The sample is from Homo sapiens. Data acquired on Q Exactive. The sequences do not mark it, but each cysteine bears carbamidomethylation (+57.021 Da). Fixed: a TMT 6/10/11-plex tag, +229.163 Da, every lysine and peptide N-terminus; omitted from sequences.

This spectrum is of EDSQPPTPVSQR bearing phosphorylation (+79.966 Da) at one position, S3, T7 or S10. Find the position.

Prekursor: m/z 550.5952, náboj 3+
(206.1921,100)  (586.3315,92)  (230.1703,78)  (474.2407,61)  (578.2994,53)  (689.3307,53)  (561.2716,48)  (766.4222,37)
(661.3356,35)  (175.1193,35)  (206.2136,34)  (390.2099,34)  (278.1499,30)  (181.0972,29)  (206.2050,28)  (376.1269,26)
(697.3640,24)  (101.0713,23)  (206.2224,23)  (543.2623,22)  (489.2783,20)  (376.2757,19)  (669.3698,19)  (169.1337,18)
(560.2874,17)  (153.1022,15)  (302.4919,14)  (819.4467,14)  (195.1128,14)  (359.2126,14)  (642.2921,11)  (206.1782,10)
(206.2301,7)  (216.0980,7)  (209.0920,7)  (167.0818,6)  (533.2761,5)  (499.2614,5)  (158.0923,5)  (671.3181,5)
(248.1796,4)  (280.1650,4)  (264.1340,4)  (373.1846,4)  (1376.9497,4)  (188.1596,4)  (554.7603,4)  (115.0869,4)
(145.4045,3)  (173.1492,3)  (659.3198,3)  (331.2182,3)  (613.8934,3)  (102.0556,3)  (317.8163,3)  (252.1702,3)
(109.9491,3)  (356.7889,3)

y(3) at 390.2099, y(4) at 489.2783 and y(5) at 586.3315 can be matched with the modification on T7, but not with it on S10. Ion(s) b(3) at 561.2716 and b(4) at 689.3307: match for T7, no match for S3. The modification is located at T7, i.e. EDSQPPT[Phospho]PVSQR.

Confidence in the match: secure
Explained peaks:
101.0713,immonium Q
102.0556,immonium E
158.0923,y(1)-NH3
175.1193,y(1)
230.1703,cleaved tag
331.2182,a(1)
359.2126,b(1)
373.1846,y(3)-NH3
376.1269,int PPT[Phospho]
390.2099,y(3)
474.2407,b(2)
489.2783,y(4)
533.2761,a(3)
543.2623,b(3)-H2O
561.2716,b(3)
586.3315,y(5)
661.3356,a(4)
669.3698,y(6)-H3PO4
671.3181,b(4)-H2O
689.3307,b(4)
766.4222,y(7)-H3PO4